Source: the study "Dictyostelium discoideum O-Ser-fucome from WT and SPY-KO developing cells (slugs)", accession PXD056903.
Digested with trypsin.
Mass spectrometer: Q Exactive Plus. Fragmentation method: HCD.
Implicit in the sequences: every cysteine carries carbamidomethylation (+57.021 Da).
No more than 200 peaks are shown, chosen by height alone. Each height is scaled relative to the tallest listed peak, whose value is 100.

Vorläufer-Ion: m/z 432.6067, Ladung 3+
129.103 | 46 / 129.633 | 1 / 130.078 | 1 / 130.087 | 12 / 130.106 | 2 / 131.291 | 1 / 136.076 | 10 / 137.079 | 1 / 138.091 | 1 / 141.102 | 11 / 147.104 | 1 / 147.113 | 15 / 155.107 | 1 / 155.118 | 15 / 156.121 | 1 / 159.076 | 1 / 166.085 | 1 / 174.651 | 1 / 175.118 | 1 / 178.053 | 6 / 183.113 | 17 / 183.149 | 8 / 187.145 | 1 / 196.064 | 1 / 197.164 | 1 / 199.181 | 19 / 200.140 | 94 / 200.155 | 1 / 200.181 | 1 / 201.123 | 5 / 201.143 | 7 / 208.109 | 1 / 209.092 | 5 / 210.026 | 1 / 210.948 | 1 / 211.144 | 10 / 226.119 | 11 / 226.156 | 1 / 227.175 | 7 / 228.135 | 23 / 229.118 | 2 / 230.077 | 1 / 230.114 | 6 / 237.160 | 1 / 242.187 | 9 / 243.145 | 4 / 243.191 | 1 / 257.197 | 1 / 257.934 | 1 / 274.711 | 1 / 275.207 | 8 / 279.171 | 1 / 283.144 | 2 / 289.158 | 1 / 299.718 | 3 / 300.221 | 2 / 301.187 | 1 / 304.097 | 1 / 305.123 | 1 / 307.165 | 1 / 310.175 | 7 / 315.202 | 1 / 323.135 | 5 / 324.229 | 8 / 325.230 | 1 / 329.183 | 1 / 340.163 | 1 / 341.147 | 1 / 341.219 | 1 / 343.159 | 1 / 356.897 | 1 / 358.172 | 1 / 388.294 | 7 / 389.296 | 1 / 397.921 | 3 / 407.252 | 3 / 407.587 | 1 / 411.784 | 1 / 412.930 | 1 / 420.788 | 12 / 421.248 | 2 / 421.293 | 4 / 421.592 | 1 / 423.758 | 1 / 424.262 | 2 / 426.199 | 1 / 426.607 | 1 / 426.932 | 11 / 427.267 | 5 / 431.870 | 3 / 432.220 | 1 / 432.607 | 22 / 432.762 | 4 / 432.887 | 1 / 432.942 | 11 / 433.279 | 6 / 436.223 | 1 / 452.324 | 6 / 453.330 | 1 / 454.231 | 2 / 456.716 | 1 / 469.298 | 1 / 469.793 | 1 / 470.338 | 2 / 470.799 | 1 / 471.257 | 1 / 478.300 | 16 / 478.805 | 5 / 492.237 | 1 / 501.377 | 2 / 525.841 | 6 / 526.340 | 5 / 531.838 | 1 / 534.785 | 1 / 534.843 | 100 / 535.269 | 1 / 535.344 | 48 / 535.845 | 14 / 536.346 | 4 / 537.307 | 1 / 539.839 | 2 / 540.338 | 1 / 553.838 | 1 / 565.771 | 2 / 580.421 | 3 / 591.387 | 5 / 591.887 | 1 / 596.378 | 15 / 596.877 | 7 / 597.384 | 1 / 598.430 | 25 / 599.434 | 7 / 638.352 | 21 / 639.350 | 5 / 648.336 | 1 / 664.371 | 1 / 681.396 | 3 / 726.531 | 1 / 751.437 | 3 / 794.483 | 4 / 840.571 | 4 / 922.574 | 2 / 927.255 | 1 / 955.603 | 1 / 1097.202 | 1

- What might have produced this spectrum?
  NILDNKPILKK [almost certain, 99%]

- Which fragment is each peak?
  129.103: y1-H2O
130.087: y1-NH3
147.113: y1
183.149: int. PI-CO
199.181: int. IL-CO
200.140: a2
201.123: int. LD-CO
211.144: int. PI
226.156: int. KP
227.175: int. IL
228.135: b2
229.118: int. LD
230.077: int. DN
242.187: int. LK
243.145: int. NK
243.191: int. LK iso1
257.197: y2-H2O
275.207: y2
299.718: y5^2
300.221: y5^2 iso1
324.229: int. PIL
325.230: int. PIL iso1
341.219: b3
343.159: int. LDN
356.897: y9^3
358.172: int. DNK
388.294: y3
389.296: y3 iso1
420.788: y7^2
421.293: y7^2 iso1
426.607: p-H2O^3
426.932: p-NH3^3
427.267: p-NH3^3 iso1
432.607: p^3
432.942: p^3 iso1
433.279: p^3 iso2
452.324: int. KPIL
453.330: int. KPIL iso1
469.298: y8-H2O^2
469.793: y8-NH3^2
471.257: int. LDNK
478.300: y8^2
478.805: y8^2 iso1
501.377: y4
525.841: y9-H2O^2
526.340: y9-H2O^2 iso1
534.843: y9^2
535.344: y9^2 iso1
535.845: y9^2 iso2
536.346: y9^2 iso3
591.387: y10^2
591.887: y10^2 iso1
598.430: y5
599.434: y5 iso1
726.531: y6
840.571: y7
955.603: y8